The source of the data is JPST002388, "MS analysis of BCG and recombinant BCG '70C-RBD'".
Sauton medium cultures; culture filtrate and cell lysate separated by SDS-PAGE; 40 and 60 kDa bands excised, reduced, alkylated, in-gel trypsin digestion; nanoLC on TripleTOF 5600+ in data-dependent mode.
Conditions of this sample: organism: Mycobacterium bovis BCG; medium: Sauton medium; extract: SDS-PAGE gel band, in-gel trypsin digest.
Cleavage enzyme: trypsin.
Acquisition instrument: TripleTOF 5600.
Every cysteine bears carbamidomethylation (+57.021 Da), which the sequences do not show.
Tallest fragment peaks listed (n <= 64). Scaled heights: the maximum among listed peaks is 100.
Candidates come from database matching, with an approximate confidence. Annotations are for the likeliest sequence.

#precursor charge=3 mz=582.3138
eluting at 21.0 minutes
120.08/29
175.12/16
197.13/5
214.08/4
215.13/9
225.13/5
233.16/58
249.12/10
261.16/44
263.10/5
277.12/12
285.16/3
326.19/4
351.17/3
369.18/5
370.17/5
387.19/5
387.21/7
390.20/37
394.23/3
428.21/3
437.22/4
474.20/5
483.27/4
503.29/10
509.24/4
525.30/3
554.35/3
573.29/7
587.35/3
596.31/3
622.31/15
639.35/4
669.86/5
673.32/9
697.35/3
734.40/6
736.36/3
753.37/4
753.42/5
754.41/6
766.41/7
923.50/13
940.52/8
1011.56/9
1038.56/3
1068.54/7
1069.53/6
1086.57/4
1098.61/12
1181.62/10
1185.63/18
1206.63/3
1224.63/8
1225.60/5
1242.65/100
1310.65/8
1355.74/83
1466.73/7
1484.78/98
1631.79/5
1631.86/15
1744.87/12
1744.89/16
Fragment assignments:
ion	m/z
y1	175.12
y3	387.19
y8	940.52
y9	1011.56
y10	1098.61
y11	1185.63
y12	1242.65
y13	1355.74
y14	1484.78
y15	1631.86
b2	261.16
b3	390.20
b4	503.29
y3-H2O	369.18
y3-NH3	370.17
y4-H2O	525.30
y5-NH3	639.35
y8-NH3	923.50
y12-H2O	1224.63
y12-NH3	1225.60
y13-NH3^2+	669.86
y14-H2O	1466.73
a2	233.16
internal FE	277.12
internal GLN	285.16
F immonium	120.08
Peptide: LFEIGSSAGLNLRPDR
Match confidence: 0.99
Mods: none
Formula: C76H125N23O24
Intensity explained: 73%
Bonds covered: 10 of 15
Order not fixed by the main ion series: G9-R13, P14-D15